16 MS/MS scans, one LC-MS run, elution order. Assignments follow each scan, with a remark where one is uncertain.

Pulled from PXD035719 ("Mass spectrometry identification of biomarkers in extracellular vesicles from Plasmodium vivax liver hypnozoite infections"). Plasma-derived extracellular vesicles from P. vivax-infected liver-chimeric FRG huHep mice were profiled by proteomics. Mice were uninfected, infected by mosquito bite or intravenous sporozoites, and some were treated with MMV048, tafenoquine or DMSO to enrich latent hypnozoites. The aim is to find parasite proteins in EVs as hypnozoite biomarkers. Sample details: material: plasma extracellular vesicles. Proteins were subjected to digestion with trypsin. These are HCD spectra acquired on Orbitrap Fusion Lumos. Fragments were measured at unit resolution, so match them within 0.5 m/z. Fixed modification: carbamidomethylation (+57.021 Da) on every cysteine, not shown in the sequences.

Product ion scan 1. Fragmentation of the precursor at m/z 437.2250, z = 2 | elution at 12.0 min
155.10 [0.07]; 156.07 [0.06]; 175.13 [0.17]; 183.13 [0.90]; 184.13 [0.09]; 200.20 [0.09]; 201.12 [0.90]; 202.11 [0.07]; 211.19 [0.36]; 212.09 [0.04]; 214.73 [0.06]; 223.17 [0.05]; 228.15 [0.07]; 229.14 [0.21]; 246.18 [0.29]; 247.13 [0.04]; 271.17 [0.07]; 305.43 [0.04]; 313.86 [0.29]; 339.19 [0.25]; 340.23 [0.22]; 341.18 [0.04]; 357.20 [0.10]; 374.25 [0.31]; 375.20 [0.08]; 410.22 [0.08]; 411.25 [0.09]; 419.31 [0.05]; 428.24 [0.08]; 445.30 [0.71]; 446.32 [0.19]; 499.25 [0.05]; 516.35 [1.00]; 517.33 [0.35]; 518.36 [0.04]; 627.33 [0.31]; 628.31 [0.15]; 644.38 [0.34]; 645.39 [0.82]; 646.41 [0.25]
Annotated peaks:
516.35 y5
201.12 a2
645.39 y6
445.30 y4
211.19 b2-H2O
517.33 y5 13C
374.25 y3
246.18 y2
646.41 y6 13C
229.14 b2
446.32 y4 13C
175.13 y1
357.20 y3-NH3
411.25 b4-H2O
375.20 y3 13C
228.15 y2-H2O
223.17 y4 2+
499.25 y5-NH3
First choice: EVQ[Deamidated]AAQAR, 0.50; else EVQAAQ[Deamidated]AR, 0.45

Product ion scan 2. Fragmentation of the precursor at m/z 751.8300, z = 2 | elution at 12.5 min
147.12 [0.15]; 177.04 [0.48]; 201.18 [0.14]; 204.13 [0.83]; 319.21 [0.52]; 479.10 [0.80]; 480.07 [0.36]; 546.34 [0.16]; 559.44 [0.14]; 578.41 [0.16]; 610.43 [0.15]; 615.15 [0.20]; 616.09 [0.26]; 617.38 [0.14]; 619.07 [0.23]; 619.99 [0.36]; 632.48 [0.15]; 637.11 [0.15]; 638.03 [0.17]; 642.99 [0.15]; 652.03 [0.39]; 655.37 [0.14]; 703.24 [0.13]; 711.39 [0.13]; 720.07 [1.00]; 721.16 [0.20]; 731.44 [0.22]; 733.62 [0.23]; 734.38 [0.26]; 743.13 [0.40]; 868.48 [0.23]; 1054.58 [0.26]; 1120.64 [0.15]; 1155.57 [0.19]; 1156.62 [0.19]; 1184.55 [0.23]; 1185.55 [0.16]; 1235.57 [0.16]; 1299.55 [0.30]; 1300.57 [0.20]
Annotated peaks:
204.13 y2
479.10 b9 2+
319.21 y3
743.13 parent-H2O 2+
652.03 y12 2+
1299.55 b12
1054.58 y10
1184.55 b11
868.48 y8
731.44 y7
1300.57 b12 13C
1155.57 y11
546.34 y5
1185.55 b11 13C
578.41 y11 2+
642.99 y12-H2O 2+
147.12 y1
617.38 y6
201.18 b2
First choice: AEM[Oxidation]TGEHNANLN[Deamidated]GK, 0.99
Mods: oxidation on M3 and deamidation on N12
Elemental formula: C59H95N19O25S
Error: -0.8 ppm
Bonds covered: 10 of 13
Residues the ladder does not order: A1-E2, G5-E6, N10-L11

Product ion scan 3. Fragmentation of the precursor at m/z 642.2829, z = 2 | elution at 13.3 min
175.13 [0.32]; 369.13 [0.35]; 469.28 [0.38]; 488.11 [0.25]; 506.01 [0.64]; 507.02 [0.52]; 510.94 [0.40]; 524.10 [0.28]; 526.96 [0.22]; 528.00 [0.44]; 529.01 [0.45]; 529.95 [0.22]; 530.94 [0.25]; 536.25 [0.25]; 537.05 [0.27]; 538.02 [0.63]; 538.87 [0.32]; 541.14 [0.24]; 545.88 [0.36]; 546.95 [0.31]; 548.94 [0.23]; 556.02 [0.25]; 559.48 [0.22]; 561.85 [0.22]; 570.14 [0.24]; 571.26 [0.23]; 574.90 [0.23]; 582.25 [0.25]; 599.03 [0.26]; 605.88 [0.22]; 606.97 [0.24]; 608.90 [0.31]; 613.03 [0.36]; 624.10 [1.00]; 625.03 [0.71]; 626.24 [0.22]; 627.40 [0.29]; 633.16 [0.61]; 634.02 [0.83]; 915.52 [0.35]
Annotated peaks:
633.16 parent-H2O 2+
369.13 b4
915.52 y8
175.13 y1
599.03 y11 2+
488.11 y4
570.14 y10 2+
559.48 y5
526.96 y9 2+
First choice: SGSDEVQAGQQR with a sodium ion in place of a proton (+21.982 Da); the site is not settled, 0.90

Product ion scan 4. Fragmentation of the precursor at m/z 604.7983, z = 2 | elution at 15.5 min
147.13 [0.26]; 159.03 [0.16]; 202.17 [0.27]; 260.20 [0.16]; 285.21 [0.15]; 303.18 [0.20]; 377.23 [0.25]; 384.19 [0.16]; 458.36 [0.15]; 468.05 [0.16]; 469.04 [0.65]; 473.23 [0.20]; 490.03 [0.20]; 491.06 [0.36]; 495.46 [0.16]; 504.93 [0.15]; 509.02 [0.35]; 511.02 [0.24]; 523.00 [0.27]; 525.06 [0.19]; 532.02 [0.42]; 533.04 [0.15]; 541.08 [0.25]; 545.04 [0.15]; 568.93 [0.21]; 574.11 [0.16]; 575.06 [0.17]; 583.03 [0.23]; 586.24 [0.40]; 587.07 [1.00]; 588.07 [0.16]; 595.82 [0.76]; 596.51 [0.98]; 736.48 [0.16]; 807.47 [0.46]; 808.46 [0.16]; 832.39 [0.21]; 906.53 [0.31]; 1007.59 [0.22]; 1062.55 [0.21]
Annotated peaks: none made
First choice: unidentified

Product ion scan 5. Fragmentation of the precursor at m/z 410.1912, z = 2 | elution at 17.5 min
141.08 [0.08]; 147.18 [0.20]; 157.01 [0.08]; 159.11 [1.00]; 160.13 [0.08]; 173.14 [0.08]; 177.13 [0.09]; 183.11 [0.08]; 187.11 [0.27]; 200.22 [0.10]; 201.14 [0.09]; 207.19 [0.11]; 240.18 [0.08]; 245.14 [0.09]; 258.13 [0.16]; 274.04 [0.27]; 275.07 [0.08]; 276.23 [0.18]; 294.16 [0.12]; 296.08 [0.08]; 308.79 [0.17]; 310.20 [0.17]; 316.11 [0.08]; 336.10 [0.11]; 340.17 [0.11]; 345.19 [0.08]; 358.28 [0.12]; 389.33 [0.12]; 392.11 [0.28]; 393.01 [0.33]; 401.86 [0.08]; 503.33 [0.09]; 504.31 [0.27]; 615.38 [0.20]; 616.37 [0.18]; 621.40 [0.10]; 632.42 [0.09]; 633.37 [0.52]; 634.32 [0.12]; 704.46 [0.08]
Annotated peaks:
159.11 a2
633.37 y5
187.11 b2
504.31 y4
147.18 y1
615.38 y5-H2O
276.23 y2
258.13 y2-H2O
634.32 y5 13C
389.33 y3
316.11 b3
704.46 y6
First choice: DAEDLQ[Deamidated]K, 0.98
Mods: deamidation on Q6
Elemental formula: C33H54N8O16
Error: +2.5 ppm
Bonds covered: 6 of 6
Residues the ladder does not order: none

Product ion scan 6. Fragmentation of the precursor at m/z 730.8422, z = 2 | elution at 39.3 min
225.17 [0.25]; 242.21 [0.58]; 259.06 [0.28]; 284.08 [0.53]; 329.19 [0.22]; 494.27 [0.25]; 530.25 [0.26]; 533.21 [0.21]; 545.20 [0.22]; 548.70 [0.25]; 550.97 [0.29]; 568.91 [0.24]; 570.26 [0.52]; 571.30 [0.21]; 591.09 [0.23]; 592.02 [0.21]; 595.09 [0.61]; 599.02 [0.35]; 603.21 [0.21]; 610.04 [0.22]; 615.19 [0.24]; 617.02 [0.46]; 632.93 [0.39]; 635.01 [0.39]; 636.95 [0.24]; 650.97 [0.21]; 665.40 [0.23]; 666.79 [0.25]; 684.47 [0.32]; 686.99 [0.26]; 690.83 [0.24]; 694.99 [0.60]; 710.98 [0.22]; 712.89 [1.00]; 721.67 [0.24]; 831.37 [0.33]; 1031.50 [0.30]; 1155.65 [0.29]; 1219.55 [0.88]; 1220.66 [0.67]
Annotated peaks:
1219.55 y10
1220.66 y10 13C
242.21 b2
570.26 y4
831.37 y6
684.47 y5
1031.50 y8
225.17 b2-NH3
665.40 y11-H2O 2+
329.19 b3
571.30 y4 13C
First choice: LQSTTVM[Oxidation]NPYM[Dioxidation]K, 0.85; else something unlisted, 0.15
Mods: oxidation on M7 and dioxidation on M11
Elemental formula: C61H101N15O22S2
Error: +0.8 ppm
Bonds covered: 6 of 11
Residues the ladder does not order: L1-Q2, T5-V6, P9-K12

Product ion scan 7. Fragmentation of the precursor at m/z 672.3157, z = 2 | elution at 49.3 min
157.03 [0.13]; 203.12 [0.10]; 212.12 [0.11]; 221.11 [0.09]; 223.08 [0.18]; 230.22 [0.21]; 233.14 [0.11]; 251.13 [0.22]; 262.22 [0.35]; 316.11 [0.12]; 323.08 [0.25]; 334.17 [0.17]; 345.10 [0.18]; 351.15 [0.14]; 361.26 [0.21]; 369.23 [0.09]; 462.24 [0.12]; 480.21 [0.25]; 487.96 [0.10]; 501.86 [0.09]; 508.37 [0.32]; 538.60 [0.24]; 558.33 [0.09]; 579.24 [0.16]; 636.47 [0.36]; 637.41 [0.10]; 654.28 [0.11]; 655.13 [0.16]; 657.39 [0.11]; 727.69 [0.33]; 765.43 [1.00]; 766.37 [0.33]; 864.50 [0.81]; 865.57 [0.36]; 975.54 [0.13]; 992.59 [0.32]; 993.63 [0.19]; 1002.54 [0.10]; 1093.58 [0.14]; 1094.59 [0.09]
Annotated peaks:
765.43 y6
864.50 y7
636.47 y5
865.57 y7 13C
262.22 y2
766.37 y6 13C
508.37 y4
992.59 y8
480.21 b4
251.13 b2
361.26 y3
993.63 y8 13C
223.08 a2
334.17 b3-H2O
579.24 b5
1093.58 y9
975.54 y8-NH3
462.24 b4-H2O
233.14 b2-H2O
487.96 y8-H2O 2+
637.41 y5 13C
1094.59 y9 13C
First choice: M[Dioxidation]STQVEQFVSR, 0.85; else something unlisted, 0.15
Mods: dioxidation on M1
Elemental formula: C55H90N16O21S
Error: -1.4 ppm
Bonds covered: 8 of 10
Residues the ladder does not order: M1-S2, S10-R11

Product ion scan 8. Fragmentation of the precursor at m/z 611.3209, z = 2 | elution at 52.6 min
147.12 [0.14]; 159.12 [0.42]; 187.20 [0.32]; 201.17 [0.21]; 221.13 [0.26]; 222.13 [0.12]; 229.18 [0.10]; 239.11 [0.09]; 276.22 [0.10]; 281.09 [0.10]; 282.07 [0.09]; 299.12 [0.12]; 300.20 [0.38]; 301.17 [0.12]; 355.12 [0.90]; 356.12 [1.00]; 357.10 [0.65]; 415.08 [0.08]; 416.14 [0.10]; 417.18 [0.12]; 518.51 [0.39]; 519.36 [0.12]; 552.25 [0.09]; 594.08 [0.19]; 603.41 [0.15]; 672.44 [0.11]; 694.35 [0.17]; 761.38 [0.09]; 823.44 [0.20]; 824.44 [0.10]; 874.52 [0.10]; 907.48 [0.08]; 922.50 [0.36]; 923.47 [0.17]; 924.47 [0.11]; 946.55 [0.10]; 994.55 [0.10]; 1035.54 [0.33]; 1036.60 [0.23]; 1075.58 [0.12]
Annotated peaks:
159.12 a2
518.51 y9 2+
300.20 b3
922.50 y8
1035.54 y9
187.20 b2
1036.60 y9 13C
823.44 y7
923.47 y8 13C
147.12 y1
1075.58 b10
672.44 y6
946.55 b9
824.44 y7 13C
276.22 y2
First choice: SVIVEPEGIEK plus a sodium ion in place of a proton (+21.982 Da), site not determined, 0.90

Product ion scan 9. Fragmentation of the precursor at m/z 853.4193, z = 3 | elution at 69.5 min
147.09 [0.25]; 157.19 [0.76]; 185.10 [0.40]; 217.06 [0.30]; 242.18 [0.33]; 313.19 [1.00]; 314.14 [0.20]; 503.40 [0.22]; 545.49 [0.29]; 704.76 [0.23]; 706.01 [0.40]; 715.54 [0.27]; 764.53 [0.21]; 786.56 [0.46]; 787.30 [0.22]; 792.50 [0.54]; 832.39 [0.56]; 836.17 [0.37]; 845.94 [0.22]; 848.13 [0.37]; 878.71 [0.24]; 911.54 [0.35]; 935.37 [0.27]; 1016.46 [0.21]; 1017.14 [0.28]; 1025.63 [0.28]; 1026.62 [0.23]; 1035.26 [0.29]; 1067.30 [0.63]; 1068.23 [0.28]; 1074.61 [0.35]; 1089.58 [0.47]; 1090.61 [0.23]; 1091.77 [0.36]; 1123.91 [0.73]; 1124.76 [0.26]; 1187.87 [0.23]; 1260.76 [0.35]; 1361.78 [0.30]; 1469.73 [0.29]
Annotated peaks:
313.19 b3
157.19 a2
1123.91 y20 2+
1067.30 y19 2+
792.50 y21 3+
1089.58 y10
185.10 b2
242.18 y2-H2O
217.06 y4 2+
1469.73 b13
545.49 y10 2+
935.37 y17 2+
147.09 y1
1187.87 y21 2+
1090.61 y10 13C
503.40 y5
787.30 b7-NH3
1016.46 y18 2+
First choice: AIQLTYNPDESSKPNM[Oxidation]IDAATLK + a sodium ion in place of a proton (+21.982 Da) (site open), 0.40; else something unlisted, 0.60

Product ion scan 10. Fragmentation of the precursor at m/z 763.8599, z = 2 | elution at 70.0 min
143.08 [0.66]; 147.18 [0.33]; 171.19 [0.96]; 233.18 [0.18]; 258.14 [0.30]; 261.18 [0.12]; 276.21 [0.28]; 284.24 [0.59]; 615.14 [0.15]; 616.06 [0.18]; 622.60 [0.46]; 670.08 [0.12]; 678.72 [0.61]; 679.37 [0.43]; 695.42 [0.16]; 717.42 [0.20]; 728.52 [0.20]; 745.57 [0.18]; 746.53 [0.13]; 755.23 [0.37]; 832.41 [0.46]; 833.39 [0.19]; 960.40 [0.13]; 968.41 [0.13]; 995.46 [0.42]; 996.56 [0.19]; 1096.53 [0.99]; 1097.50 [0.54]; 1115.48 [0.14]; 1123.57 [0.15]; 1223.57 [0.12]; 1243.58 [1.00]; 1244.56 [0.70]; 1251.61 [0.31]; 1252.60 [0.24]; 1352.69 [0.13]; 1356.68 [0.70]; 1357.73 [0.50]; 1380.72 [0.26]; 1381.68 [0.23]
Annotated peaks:
1243.58 y9
1096.53 y8
171.19 b2
1356.68 y10
1244.56 y9 13C
143.08 a2
678.72 y10 2+
284.24 b3
1097.50 y8 13C
1357.73 y10 13C
832.41 y6
622.60 y9 2+
995.46 y7
755.23 parent-H2O 2+
147.18 y1
1251.61 b10
276.21 y2
1380.72 b11
1252.60 b10 13C
1381.68 b11 13C
728.52 y11 2+
996.56 y7 13C
833.39 y6 13C
695.42 y5 or b6
1123.57 b9
1352.69 a11
960.40 b8
670.08 y10-H2O 2+
First choice: AVLFTYDQYQEK with a sodium ion in place of a proton (+21.982 Da) (unlocalised), 0.90

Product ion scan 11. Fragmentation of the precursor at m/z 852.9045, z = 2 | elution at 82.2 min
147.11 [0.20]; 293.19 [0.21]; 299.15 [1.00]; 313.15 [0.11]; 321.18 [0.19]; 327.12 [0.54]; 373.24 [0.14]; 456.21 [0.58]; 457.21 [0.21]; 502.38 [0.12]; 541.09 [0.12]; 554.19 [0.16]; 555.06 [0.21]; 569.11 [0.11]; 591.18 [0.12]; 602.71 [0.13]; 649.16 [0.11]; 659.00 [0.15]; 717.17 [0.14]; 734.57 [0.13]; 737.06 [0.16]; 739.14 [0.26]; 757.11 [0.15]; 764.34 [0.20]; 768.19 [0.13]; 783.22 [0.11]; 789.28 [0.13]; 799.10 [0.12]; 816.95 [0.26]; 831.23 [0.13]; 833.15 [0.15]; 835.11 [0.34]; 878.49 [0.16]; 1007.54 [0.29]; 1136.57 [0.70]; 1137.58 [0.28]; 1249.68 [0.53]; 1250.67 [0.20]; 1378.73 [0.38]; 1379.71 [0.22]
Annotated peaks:
299.15 a2
1136.57 y9
456.21 b3
327.12 b2
1249.68 y10
1378.73 y11
1007.54 y8
1137.58 y9 13C
1379.71 y11 13C
457.21 b3 13C
1250.67 y10 13C
764.34 y6
147.11 y1
878.49 y7
373.24 y3
502.38 y4
569.11 y9 2+ or b4
First choice: YYEIEENM[Dioxidation]VELIK, 0.85; else something unlisted, 0.15
Mods: dioxidation on M8
Elemental formula: C76H117N15O27S
Error: -1.1 ppm
Bonds covered: 9 of 12
Residues the ladder does not order: M8-V9

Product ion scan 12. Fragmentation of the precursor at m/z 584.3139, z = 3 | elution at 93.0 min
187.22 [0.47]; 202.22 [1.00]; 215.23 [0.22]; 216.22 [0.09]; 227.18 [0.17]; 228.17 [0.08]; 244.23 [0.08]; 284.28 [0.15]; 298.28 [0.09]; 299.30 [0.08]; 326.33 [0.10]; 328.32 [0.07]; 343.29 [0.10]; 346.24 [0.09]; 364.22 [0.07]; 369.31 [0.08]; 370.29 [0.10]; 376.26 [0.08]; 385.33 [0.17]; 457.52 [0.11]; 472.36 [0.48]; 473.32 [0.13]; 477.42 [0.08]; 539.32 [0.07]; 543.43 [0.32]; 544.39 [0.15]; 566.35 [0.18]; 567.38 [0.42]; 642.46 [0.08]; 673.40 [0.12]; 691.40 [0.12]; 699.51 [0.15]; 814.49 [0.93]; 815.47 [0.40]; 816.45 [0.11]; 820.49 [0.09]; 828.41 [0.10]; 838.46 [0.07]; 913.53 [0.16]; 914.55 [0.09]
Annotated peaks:
814.49 y8
472.36 y4
187.22 a2
815.47 y8 13C
543.43 y5
215.23 b2
913.53 y9
544.39 y5 13C
699.51 y7
473.32 y4 13C
673.40 b6-H2O
691.40 b6
457.52 y9 2+
820.49 b7-H2O
914.55 y9 13C
642.46 y6
328.32 b3
838.46 b7
First choice: TILFDTFVN[Deamidated]GVAPVEK, 0.99
Mods: deamidation on N9
Elemental formula: C82H127N17O25
Error: +0.6 ppm
Bonds covered: 9 of 15
Residues the ladder does not order: T1-I2, F4-T6, P13-K16

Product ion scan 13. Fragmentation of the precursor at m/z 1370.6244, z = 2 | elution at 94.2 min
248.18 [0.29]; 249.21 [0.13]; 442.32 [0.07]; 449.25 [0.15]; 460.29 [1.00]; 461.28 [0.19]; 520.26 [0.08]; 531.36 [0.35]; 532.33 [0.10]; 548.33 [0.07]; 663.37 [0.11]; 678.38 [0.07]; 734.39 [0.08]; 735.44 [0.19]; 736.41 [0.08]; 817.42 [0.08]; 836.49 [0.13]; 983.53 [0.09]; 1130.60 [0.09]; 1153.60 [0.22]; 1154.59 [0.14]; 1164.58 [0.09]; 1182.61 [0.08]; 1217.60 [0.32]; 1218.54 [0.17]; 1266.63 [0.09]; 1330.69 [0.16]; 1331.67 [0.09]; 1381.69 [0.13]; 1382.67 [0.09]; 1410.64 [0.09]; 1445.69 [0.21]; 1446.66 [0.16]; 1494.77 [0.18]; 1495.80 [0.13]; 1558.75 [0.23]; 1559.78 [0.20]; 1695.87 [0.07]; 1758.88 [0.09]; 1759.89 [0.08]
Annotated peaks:
460.29 y4
531.36 y5
1217.60 y11
248.18 y2
1558.75 y14
1445.69 y13
1559.78 y14 13C
735.44 y7
461.28 y4 13C
1218.54 y11 13C
1330.69 y12
1446.66 y13 13C
449.25 b4
836.49 y8
663.37 b6
532.33 y5 13C
1410.64 b13
1331.67 y12 13C
1164.58 b11-H2O
1758.88 y16
1130.60 y10
734.39 b7
817.42 b8-H2O
736.41 y7 13C
1759.89 y16 13C
520.26 a5
1182.61 b11
678.38 y6
548.33 b5
442.32 y4-H2O
First choice: YLGDVDATM[Oxidation]SILDISMM[Dioxidation]TGFAPDTK, 0.45; else YLGDVDATM[Oxidation]SILDISM[Dioxidation]MTGFAPDTK, 0.40

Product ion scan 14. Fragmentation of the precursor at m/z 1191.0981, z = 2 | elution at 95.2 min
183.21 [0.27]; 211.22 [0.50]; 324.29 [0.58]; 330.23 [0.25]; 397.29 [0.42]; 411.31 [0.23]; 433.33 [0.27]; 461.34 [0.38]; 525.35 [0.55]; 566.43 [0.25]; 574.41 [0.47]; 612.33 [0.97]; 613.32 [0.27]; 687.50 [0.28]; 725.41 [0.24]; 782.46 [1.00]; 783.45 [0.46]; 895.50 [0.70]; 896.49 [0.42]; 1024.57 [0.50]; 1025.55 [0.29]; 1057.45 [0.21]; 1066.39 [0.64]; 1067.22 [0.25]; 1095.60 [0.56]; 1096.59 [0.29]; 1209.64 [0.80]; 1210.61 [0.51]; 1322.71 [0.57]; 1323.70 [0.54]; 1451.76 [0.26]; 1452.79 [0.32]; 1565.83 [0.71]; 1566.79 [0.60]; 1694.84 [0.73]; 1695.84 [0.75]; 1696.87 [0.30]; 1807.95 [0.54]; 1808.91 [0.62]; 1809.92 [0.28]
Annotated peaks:
782.46 y8
612.33 y6
1209.64 y12
1695.84 y16 13C
1694.84 y16
1565.83 y15
895.50 y9
1066.39 y20 2+
1808.91 y17 13C
1566.79 y15 13C
1322.71 y13
1095.60 y11
525.35 y5
1807.95 y17
1323.70 y13 13C
1210.61 y12 13C
1024.57 y10
574.41 b5
783.45 y8 13C
896.49 y9 13C
397.29 y3
461.34 b4
1025.55 y10 13C
1096.59 y11 13C
687.50 b6
613.32 y6 13C
433.33 a4
1451.76 y14
330.23 b3-H2O
725.41 y7
First choice: YSPLLLENELNAELGLSGASM[Dioxidation]K, 0.85; else something unlisted, 0.15
Mods: dioxidation on M21
Elemental formula: C103H169N25O37S
Error: -0.6 ppm
Bonds covered: 16 of 21
Residues the ladder does not order: Y1-S2, P3-L4, G18-A19, S20-K22

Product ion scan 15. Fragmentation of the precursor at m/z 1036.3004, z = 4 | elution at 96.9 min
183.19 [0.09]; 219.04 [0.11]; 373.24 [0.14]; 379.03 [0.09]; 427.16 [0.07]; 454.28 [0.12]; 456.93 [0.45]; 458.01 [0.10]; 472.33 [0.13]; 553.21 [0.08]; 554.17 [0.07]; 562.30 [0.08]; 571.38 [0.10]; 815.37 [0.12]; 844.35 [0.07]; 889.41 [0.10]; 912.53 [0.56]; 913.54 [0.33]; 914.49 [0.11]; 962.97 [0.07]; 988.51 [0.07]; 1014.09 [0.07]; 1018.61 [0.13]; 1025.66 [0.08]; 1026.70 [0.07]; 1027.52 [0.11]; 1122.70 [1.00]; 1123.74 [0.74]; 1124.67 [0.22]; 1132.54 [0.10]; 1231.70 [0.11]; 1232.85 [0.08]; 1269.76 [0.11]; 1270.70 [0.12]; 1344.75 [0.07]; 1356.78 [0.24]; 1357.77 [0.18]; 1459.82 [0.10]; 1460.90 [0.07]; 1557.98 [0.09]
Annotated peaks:
1122.70 y10
1123.74 y10 13C
912.53 y8
456.93 y8 2+
913.54 y8 13C
1356.78 y12
1357.77 y12 13C
472.33 b5
815.37 y7
454.28 b5-H2O
1231.70 b13
1269.76 y11
1459.82 b15
1132.54 b12
571.38 b6
889.41 a10
1232.85 b13 13C
1025.66 y9
1344.75 b14
1460.90 b15 13C
First choice: VSATLVSGSDSQVLDIQQSTNGIGQVSISFPIPPTVTELR isolated at M+1, 0.85; else something unlisted, 0.15
Mods: none
Elemental formula: C180H298N48O63
Bonds covered: 12 of 39
Residues the ladder does not order: V1-L5, S7-Q12, I16-I28, P34-R40

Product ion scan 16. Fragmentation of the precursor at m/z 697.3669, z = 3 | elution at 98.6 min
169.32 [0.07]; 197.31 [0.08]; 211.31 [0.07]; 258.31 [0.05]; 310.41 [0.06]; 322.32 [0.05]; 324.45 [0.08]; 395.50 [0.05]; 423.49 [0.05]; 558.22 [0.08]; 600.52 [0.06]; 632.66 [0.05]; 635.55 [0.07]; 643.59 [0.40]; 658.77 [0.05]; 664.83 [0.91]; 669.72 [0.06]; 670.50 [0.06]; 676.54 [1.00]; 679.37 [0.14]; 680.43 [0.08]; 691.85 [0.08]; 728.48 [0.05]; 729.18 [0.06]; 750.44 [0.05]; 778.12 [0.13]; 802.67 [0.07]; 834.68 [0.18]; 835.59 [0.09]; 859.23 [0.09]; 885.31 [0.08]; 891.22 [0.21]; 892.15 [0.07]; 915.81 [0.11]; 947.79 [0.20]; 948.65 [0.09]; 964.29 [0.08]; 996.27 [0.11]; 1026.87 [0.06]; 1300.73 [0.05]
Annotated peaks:
891.22 y15 2+
947.79 y16 2+
834.68 y14 2+
778.12 y13 2+
996.27 y17 2+
885.31 b16 2+
197.31 b2
635.55 y5
169.32 a2
310.41 b3
728.48 b13 2+
423.49 b4
750.44 y6
322.32 y2
1300.73 y11
First choice: VPLLLSEPINIIDALEM[Oxidation]R plus a calcium ion in place of two protons (+37.947 Da), site not determined, 0.90